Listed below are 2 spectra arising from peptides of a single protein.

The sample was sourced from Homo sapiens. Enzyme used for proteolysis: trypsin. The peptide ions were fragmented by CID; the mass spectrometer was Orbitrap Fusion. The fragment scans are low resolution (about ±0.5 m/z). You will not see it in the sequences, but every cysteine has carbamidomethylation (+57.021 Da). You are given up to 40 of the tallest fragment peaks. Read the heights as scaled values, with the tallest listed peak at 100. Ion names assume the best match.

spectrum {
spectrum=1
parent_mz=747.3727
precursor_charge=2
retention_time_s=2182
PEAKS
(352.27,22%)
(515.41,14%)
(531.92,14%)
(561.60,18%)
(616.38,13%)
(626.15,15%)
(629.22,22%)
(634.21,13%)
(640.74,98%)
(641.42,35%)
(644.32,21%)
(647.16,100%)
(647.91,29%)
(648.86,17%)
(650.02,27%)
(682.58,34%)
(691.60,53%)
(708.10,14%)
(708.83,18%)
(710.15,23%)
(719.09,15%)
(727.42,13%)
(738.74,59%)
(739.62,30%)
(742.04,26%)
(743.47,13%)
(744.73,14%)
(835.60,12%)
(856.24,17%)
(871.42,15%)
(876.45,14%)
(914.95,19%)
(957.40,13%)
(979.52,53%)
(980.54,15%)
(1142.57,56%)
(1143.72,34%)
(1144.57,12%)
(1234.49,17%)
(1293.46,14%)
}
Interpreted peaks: 979.52 [y8] | 1142.57 [y9 +Y] | 640.74 [y10 2+ +H] | 352.27 [b3 +ITH] | 515.41 [b4 +Y] | 629.22 [b5 +N] | 871.42 [b7 +LE] | 738.74 [p-H2O 2+] | 980.54 [y8 iso1] | 1143.72 [y9 iso1]
Sequences that fit:
1. ITHYNLEQAYNK (prob. 99%)

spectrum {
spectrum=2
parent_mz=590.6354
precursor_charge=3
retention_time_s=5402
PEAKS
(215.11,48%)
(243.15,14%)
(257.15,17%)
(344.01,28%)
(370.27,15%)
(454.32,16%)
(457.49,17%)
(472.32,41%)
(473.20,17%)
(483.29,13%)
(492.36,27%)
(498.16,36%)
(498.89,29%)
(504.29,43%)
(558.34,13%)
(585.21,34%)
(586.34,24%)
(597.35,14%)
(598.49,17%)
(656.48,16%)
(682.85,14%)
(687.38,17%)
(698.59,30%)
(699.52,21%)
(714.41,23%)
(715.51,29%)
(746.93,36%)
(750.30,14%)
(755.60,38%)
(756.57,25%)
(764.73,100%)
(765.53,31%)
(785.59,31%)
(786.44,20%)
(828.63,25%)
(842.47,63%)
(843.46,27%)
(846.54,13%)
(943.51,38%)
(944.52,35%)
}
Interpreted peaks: 257.15 [y2 +TH] | 370.27 [y3 +I] | 483.29 [y4 +L] | 597.35 [y5 +N] | 698.59 [y6 +T] | 785.59 [y7 +S] | 842.47 [y8 +G] | 943.51 [y9 +T] | 472.32 [y9 2+] | 687.38 [y13 2+] | 764.73 [y15 2+ +PG] | 243.15 [b2 +EL] | 714.41 [b7] | 215.11 [a2] | 786.44 [y7 iso1] | 843.46 [y8 iso1]
Sequences that fit:
1. ELPGSTELTGSTNLITH (prob. 99%)

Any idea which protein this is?
Mediator of RNA polymerase II transcription subunit 19 (MED19, A0JLT2).

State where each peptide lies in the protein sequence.
ELPGSTELTGSTNLITH (70-86), ITHYNLEQAYNK (84-95).

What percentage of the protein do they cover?
26 of its 244 residues (11%).